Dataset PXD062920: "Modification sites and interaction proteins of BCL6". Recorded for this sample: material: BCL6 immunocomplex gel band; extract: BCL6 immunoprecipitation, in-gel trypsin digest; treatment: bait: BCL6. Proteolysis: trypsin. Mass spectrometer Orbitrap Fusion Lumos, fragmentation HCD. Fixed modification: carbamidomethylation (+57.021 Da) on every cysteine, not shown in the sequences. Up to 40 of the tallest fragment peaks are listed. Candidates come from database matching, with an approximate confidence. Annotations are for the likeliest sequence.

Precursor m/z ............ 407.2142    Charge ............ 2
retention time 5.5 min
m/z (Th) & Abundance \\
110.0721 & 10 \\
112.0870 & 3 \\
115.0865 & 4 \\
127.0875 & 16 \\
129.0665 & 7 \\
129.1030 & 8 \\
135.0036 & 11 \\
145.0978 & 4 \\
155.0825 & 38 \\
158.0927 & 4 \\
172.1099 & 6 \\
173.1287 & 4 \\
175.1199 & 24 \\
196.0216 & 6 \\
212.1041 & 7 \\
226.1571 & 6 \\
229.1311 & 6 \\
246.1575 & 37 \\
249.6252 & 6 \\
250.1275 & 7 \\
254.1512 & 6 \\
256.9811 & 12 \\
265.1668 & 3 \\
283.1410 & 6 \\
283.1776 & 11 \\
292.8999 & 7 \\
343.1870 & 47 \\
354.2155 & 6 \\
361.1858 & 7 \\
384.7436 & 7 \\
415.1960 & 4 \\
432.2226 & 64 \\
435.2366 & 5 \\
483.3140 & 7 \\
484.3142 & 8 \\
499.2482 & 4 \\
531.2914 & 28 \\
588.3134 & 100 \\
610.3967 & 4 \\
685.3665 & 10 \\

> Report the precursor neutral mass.
Subtract 1.00728 from the m/z and multiply the result by 2: 812.414 Da.

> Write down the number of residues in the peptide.
9 residues.

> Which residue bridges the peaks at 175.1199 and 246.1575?
The two peaks differ by 71.0376; this matches alanine (A), residue mass 71.0371.

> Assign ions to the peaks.
R-17 immonium = 112.0870 | internal GP-28 = 127.0875 | b2 = 129.0665 | internal GP = 155.0825 | y1-17 = 158.0927 | y1 = 175.1199 | internal GPG = 212.1041 | y2-17 = 229.1311 | y2 = 246.1575 | internal PGV = 254.1512 | b4 = 283.1410 | y7(2+) = 343.1870 | y4-17 = 415.1960 | y4 = 432.2226 | y5 = 531.2914 | y6 = 588.3134 | y7 = 685.3665

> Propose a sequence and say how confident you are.
AGPGVGEAR, 99%